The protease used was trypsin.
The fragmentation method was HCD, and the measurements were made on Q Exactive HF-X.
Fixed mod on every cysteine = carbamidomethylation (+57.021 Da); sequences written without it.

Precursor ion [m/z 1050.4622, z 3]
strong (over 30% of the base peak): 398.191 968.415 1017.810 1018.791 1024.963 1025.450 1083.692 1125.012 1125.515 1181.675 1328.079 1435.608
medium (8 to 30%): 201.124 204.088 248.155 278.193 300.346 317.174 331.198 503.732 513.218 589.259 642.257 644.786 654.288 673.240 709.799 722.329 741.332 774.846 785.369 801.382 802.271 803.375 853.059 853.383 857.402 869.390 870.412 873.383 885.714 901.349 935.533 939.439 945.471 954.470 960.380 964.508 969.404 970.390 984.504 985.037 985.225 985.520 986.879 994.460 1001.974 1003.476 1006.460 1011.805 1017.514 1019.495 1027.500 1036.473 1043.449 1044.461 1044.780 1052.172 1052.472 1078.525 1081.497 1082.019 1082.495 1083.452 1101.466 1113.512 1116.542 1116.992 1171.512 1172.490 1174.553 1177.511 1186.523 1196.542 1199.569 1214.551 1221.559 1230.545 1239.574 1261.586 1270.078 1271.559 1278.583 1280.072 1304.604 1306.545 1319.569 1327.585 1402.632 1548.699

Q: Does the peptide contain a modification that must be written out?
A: Yes. To report: a SILAC label on K1, phosphorylation on S3 and a heavy SILAC label on R27.

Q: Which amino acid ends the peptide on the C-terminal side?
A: Arginine (R)

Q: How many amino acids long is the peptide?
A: A total of 27 residues.

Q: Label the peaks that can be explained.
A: 398.19 y3+ +GCR[+6.0201] | 513.22 y4+ +D | 642.26 y5+ +E | 741.33 y6+ +V | 869.39 y7+ +Q | 1006.46 y8+ +H | 503.73 y8++ | 1177.51 y10+ +GN | 589.26 y10++ | 1306.55 y11+ +E | 1435.61 y12+ +E | 1548.70 y13+ +I | 774.85 y13++ | 968.42 y17++ | 1024.96 y18++ +L | 1081.50 y19++ +L | 1125.01 y20++ +S | 1174.55 y21++ +V | 248.16 b2+ +K[+4.0251]D | 673.24 b5+ +S[+79.9663]EE | 802.27 b6+ +E | 901.35 b7+ +V | 1101.47 b9+ +SL | 1214.55 b10+ +L | 1271.56 b11+ +G | 644.79 y11-H2O++ | 709.80 y12-NH3++ | 1230.55 y22-NH3++ | 1402.63 y25-H3PO4++ | 317.17 b3-H3PO4+ | 803.38 b7-H3PO4+ | 1003.48 b9-H3PO4+ | 1083.45 b9-H2O+ | 1196.54 b10-H2O+ | 1270.08 b23-H3PO4++ | 1017.81 precursor-H3PO4+++ | 1044.46 precursor-H2O+++ | 1044.78 precursor-NH3+++ | 201.12 int(SL) | 1125.52 y20++ 13C

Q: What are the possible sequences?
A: K[+4.0251]DS[+79.9663]EEEVSLLGSQDIEEGNHQVEDGCR[+6.0201]
Assignment confidence: 98%
Close rivals: nothing close

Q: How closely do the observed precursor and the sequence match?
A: The m/z calculates to 1050.4585, so the error is +3.5 ppm.

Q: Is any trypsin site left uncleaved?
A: Missed sites: 0.

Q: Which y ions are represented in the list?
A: y3, y4, y5, y6, y7, y8, y10, y11, y12, y13, y17, y18, y19, y20 and y21.

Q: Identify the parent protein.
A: V-type proton ATPase 116 kDa subunit a 2 (ATP6V0A2, Q9Y487), residues 693 to 719.